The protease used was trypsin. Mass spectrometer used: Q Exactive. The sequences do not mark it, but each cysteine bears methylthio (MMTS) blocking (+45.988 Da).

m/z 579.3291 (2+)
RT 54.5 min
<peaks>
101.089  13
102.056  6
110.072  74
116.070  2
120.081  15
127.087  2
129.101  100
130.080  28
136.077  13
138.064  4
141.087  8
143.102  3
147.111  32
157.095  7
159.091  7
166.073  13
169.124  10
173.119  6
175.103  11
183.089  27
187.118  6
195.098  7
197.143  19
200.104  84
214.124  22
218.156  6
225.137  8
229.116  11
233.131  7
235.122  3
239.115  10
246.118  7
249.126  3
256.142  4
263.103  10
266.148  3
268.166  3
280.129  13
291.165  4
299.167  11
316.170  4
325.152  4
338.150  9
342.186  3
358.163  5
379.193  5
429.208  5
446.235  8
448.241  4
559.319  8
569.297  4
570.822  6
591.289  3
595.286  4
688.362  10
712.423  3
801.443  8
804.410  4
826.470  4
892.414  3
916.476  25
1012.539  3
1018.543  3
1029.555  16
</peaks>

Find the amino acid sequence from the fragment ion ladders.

The 2+ precursor at m/z 579.3291 corresponds to a neutral mass of 1156.644 Da.

Start at 19.018 (water plus a proton) and follow the y series from the C-terminus:
y1 147.111: +128.093 = K
y? 446.235: +299.124 = a gap, left open
y? 559.319: +113.084 = L/I
y? 688.362: +129.043 = E
y? 801.443: +113.081 = L/I
y? 916.476: +115.033 = D
y? 1029.555: +113.079 = L/I
Interval from the last y ion to the full peptide (MH+): 128.10 = K

The b ladder begins at 1.007 (a proton) and is read from the N-terminus:
b? 712.423: +711.416 = a gap, left open
b? 826.470: +114.047 = N
Gap from the last b ion to MH+ - H2O: 313.17 = a gap, left open

Joining the ladders at b 826.470 and y 147.111: 185.08 = a gap that fits A + N, or G + Q (order open)

The steps fix KLDLELN{185.08}K, where a mass stands for residues that they leave open. L stands for leucine or isoleucine, which have the same mass.

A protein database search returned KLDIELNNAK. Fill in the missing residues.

185.08 Da is NA, whose residues add up to 185.080.
The peptide's calculated mass is 1156.645 Da.

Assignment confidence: 99%
Fragment assignments: 102.056 -> imm. E | 129.101 -> y1-H2O | 147.111 -> y1 | 291.165 -> b5-H2O++ | 429.208 -> y4-NH3 | 446.235 -> y4 | 559.319 -> y5 | 570.822 -> precursor-NH3++ | 688.362 -> y6 | 712.423 -> b6 | 801.443 -> y7 | 826.470 -> b7 | 916.476 -> y8 | 1012.539 -> y9-NH3 | 1029.555 -> y9